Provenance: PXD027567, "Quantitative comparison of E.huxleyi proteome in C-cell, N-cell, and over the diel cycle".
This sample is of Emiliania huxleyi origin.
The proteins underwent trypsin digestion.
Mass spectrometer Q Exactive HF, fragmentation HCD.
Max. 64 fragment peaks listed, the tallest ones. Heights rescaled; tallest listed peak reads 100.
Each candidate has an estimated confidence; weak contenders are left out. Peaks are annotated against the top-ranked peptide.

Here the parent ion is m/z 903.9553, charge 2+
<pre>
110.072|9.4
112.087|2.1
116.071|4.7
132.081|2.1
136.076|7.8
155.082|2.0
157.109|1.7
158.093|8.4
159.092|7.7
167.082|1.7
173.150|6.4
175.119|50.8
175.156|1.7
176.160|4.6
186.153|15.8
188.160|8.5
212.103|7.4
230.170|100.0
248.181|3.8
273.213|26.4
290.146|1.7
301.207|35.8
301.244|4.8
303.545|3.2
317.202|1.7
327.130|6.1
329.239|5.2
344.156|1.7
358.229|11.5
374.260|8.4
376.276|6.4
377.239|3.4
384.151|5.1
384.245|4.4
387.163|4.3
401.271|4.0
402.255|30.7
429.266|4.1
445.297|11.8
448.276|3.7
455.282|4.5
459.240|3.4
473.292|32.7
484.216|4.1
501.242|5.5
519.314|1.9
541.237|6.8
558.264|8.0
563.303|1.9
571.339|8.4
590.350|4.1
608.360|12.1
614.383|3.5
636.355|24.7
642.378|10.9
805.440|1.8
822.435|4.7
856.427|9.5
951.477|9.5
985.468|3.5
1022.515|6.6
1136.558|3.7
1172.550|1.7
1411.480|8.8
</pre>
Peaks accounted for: {"175.119": "y1", "290.146": "y2", "501.242": "y4", "558.264": "y5", "856.427": "y8", "985.468": "y9", "301.207": "b1", "402.255": "b2", "473.292": "b3", "636.355": "b4", "822.435": "b5", "951.477": "b6", "1022.515": "b7", "1136.558": "b8", "157.109": "y1-H2O", "158.093": "y1-NH3", "387.163": "y3-NH3", "484.216": "y4-NH3", "541.237": "y5-NH3", "384.245": "b2-H2O", "455.282": "b3-H2O", "273.213": "a1", "374.260": "a2", "445.297": "a3", "608.360": "a4", "155.082": "internal GP", "212.103": "internal PN", "327.130": "internal PND", "384.151": "internal GPND", "112.087": "immonium R-NH3", "136.076": "immonium Y", "159.092": "immonium W", "230.170": "tag ion"}
Peptide: [TMT6plex]-ATAYWEANIGPNDR
Match confidence: high
Not ruled out: none close
Formula: C77[13C]4H120N21[15N]O25
Order not shown by the fragments: P11-N12